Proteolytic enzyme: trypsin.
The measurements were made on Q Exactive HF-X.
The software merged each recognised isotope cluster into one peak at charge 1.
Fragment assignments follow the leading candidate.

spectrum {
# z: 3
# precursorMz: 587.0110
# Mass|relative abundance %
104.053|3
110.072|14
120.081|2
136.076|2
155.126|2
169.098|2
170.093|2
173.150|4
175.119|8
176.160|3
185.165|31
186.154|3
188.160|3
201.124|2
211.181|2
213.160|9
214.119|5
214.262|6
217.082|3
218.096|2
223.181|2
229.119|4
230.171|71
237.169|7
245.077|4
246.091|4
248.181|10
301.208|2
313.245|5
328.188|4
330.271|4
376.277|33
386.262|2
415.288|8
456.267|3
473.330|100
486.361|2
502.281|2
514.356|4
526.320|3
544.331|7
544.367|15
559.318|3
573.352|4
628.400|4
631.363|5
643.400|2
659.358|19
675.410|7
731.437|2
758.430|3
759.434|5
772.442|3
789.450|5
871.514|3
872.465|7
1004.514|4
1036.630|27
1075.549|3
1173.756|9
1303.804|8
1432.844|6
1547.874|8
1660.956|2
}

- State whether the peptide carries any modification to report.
  Yes, it bears a TMT 6/10/11-plex tag on K6 and a TMT 6/10/11-plex tag on K12.

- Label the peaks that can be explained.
  104.053 = imm(M) | 169.098 = int. AP | 185.165 = a2 | 201.124 = int. LD-CO | 213.160 = b2 | 214.119 = int. VN | 217.082 = int. DE-CO | 218.096 = int. NM-CO | 229.119 = int. LD | 230.171 = whole tag | 237.169 = y2++ | 245.077 = int. DE | 246.091 = int. NM | 328.188 = b3 | 376.277 = y1 | 415.288 = int. GK[TMT6plex] | 473.330 = y2 | 514.356 = int. GK[TMT6plex]V | 526.320 = int. EGK[TMT6plex]-H2O | 544.331 = int. EGK[TMT6plex] | 544.367 = y3 | 628.400 = int. GK[TMT6plex]VN | 643.400 = int. EGK[TMT6plex]V | 659.358 = int. DEGK[TMT6plex] | 675.410 = y4 | 789.450 = y5 | 871.514 = b6

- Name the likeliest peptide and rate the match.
  VLDEGK[TMT6plex]VNMAPK[TMT6plex]
ID confidence: 0.99

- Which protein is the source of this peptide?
  Transport and Golgi organization protein 1 homolog (MIA3, Q5JRA6), residues 1749 to 1760.

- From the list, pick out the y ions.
  y1, y2, y3, y4 and y5.